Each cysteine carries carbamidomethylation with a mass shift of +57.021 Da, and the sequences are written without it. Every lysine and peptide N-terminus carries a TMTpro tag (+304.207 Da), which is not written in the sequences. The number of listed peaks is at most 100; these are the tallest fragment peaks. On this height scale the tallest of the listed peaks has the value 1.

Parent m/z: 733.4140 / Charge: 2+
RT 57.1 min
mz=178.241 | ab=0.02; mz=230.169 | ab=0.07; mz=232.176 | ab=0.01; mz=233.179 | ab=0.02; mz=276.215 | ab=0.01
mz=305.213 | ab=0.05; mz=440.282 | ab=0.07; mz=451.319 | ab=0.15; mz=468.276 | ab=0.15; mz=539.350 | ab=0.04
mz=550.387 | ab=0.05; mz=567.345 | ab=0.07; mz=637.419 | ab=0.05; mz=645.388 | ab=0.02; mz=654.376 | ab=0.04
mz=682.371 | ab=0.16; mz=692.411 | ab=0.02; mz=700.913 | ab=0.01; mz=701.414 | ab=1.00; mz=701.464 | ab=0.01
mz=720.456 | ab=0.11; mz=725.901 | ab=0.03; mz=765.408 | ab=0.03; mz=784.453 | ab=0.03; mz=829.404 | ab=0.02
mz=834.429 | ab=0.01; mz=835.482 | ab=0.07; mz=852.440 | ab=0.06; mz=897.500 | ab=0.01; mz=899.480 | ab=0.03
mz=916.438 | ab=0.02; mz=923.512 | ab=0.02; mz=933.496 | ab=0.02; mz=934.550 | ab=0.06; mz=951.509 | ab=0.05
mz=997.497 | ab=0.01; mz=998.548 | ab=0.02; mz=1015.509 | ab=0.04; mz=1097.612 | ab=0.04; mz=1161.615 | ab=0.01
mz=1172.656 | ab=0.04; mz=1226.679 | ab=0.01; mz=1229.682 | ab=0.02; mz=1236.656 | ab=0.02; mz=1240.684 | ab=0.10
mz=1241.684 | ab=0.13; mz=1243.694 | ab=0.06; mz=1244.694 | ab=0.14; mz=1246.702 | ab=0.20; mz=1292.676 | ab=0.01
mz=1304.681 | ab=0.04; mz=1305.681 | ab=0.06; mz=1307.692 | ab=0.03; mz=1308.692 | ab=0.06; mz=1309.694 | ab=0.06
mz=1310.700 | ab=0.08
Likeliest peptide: YVDM(ox)SVK
Confidence in the match: high
Not ruled out: none
Elemental formula: C53[13C]14H110N10[15N]4O19S
Calculated monoisotopic mass: 1464.8143 Da
Share of listed intensity explained: 63%
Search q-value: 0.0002
Protein match: ATP synthase peripheral stalk subunit OSCP, mitochondrial (ATP5PO, P48047)
Organism: Homo sapiens
Observed mass: 1464.813 Da
Order not fixed by the main ion series: none
Annotated peaks:
m/z 701.41: precursor-CH4SO++
m/z 682.37: b3
m/z 451.32: y1
m/z 468.28: b1
m/z 720.46: y4-CH4SO
m/z 835.48: y5-CH4SO
m/z 440.28: a1
m/z 567.35: b2
m/z 934.55: y6-CH4SO
m/z 852.44: b5-CH4SO
m/z 637.42: y3
m/z 550.39: y2
m/z 305.21: tag ion
m/z 951.51: b6-CH4SO
m/z 654.38: a3
m/z 539.35: a2
m/z 1015.51: b6
m/z 899.48: y5
m/z 784.45: y4
m/z 765.41: b4-CH4SO
m/z 998.55: y6
m/z 916.44: b5
m/z 829.40: b4
m/z 997.50: b6-H2O

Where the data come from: The sample analysed here came from Homo sapiens. Sample details: strain: GSC456; material: glioblastoma stem cells; health: glioblastoma; fraction: 04. The digesting enzyme was trypsin. MS instrument: Orbitrap Fusion Lumos | fragmentation: HCD.